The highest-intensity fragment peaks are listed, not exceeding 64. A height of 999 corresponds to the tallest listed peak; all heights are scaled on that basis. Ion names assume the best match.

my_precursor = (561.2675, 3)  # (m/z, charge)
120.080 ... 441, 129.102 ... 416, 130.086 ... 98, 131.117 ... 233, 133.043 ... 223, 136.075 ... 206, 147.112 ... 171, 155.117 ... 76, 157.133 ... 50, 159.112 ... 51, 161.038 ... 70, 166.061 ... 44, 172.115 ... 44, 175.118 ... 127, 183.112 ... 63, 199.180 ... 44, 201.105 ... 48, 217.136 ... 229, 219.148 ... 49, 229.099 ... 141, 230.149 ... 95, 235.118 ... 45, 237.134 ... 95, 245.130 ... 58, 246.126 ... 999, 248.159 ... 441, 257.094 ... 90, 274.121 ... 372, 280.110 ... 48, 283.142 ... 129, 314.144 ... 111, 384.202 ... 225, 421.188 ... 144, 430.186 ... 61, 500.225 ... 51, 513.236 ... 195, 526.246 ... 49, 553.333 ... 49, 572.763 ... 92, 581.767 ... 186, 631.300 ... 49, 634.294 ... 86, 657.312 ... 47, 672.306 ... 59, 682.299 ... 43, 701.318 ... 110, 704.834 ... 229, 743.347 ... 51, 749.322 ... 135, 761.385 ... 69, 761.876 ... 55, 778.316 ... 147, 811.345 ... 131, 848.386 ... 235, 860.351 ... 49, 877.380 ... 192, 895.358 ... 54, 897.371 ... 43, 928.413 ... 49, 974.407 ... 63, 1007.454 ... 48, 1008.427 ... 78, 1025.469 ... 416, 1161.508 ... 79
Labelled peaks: 147.112 y1+; 248.159 y2+; 526.246 y4+; 928.413 y7+; 1025.469 y8+; 513.236 y8++; 581.767 y9++; 631.300 y10++; 704.834 y11++; 274.121 b2+; 421.188 b3+; 657.312 b5+; 129.102 y1-H2O+; 130.086 y1-NH3+; 230.149 y2-H2O+; 1007.454 y8-H2O+; 572.763 y9-H2O++; 133.043 a1+; 246.126 a2+; 235.118 internal HP; 237.134 internal VH; 384.202 internal FVH; 500.225 internal PNC(+57.02)K; 778.316 internal PNC(+57.02)KYD; 120.080 immonium F; 136.075 immonium Y
Proposed peptides:
1. C(+57.02)LFVHPNC(+57.02)KYDTK | high
Molecular formula: C74H112N20O21S2
Calculated mass: 1680.7752 Da
Precursor error: +3.2 ppm
Explained intensity: 62%
Bonds covered: 8 of 12
Observed mass: 1680.781 Da

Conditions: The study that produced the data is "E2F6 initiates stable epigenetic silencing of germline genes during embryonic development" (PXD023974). The sample originates from Mus musculus. The sample: strain: E14TG2a embryonic stem cells; material: nuclear extract; genotype: control (no tagged E2F6); treatment: anti-HA immunoprecipitation. Analysis was carried out on Q Exactive Plus.